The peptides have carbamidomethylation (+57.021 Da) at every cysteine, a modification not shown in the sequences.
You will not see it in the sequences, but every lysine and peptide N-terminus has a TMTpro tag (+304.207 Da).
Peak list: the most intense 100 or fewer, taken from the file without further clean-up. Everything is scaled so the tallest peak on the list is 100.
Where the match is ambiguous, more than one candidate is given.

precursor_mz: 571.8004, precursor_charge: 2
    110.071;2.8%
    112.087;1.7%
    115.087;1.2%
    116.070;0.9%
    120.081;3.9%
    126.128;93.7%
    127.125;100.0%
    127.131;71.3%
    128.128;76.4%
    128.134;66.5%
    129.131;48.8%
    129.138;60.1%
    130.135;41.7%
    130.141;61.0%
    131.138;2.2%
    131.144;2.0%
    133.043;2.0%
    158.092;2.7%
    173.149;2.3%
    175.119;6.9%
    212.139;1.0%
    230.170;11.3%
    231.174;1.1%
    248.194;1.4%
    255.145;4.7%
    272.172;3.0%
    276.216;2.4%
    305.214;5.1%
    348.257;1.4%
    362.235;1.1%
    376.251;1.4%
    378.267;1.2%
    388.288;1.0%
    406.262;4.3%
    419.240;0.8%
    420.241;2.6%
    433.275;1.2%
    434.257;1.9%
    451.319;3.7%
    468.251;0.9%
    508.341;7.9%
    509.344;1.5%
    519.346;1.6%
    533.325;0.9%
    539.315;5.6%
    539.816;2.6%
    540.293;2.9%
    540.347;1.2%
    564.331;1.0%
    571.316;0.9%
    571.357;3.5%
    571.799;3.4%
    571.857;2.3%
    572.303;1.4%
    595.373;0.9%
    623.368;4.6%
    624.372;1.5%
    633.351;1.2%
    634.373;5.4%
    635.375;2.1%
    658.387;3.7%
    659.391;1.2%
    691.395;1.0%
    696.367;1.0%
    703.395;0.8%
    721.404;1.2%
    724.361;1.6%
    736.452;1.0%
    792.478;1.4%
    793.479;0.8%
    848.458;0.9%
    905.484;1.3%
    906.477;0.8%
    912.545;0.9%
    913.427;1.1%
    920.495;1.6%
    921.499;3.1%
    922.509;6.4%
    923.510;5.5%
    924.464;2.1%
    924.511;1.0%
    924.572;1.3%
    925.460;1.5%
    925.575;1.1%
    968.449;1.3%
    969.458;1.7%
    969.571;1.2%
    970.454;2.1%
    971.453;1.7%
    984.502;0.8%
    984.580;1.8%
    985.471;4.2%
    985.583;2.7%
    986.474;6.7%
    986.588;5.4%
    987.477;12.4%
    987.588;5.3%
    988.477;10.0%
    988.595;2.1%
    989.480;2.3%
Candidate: ATSCFPR - secure
Modifications: only the fixed ones
Explained intensity: 78%
Bonds covered: 5 of 6
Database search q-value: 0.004
Protein: Nuclear mitotic apparatus protein 1 (NUMA1, Q14980)
Protein positions: 2006-2012
Organism: Homo sapiens
Fragment annotation: 112.087 = immonium R-NH3 | 120.081 = immonium F | 126.128 = reporter ion | 127.125 = reporter ion | 127.131 = reporter ion | 128.128 = reporter ion | 128.134 = reporter ion | 129.131 = reporter ion | 129.138 = reporter ion | 130.135 = reporter ion | 130.141 = reporter ion | 131.138 = reporter ion | 131.144 = reporter ion | 133.043 = immonium C(cam) | 158.092 = y1-NH3 | 175.119 = y1 | 255.145 = y2-NH3 | 272.172 = y2 | 305.214 = tag ion | 348.257 = a1 | 376.251 = b1 | 419.240 = y3 | 564.331 = b3 | 571.799 = precursor(2+) | 572.303 = precursor(2+) isotope | 696.367 = a4 | 724.361 = b4

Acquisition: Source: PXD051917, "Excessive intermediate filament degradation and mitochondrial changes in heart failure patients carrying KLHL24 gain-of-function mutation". The sample material stems from Homo sapiens. Peptides were produced with trypsin as the protease. How were the spectra acquired? On Orbitrap Exploris 480, using HCD.